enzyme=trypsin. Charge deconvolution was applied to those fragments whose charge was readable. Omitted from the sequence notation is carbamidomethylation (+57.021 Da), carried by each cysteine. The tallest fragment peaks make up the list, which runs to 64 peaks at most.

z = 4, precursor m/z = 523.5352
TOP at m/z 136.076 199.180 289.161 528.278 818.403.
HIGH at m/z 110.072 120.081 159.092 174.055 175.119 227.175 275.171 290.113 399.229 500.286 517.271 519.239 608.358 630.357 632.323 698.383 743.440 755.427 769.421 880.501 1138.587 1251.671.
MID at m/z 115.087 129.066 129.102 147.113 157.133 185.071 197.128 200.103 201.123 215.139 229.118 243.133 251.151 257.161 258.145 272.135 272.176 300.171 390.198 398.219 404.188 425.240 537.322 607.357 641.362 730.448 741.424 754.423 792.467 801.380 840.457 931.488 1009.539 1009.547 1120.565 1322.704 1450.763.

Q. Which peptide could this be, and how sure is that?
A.
1. RLEELGAALEEHLILDNR (0.99)

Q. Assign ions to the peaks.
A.
m/z 110.072: imm. H
m/z 129.066: int. GA
m/z 175.119: y1+
m/z 199.180: int. LI-CO
m/z 200.103: int. GAA
m/z 201.123: int. LD-CO
m/z 215.139: int. LE-CO
m/z 227.175: int. LI
m/z 229.118: int. LD
m/z 243.133: int. LE
m/z 251.151: int. HL
m/z 272.135: y2-NH3+
m/z 289.161: y2+
m/z 404.188: y3+
m/z 500.286: a4+
m/z 517.271: y4+
m/z 528.278: b4+
m/z 630.357: y5+
m/z 641.362: b5+
m/z 698.383: b6+
m/z 741.424: a7+
m/z 743.440: y6+
m/z 769.421: b7+
m/z 840.457: b8+
m/z 880.501: y7+
m/z 1009.539: y8+
m/z 1120.565: y9-H2O+
m/z 1138.587: y9+
m/z 1251.671: y10+
m/z 1322.704: y11+
m/z 1450.763: y13+

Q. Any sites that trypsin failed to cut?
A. 1 missed: after R1.